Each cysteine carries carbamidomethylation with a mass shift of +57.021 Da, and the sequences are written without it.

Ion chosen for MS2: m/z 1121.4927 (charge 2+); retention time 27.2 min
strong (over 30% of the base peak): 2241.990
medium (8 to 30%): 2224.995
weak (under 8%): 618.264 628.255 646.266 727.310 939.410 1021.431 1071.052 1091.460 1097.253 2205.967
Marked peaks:
b7: 646.266
b7-H2O: 628.255
precursor: 2241.990
First choice: GGEDSTVVYQVSGNDLEETDK
Confidence in the match: 60%
Neutral mass: 2240.971 Da

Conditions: The specimen is from Periconia digitata. Experimental condition: strain: Y3 (CNCM I-4278); material: mycelium. The proteins underwent trypsin digestion. Instrument = timsTOF Pro.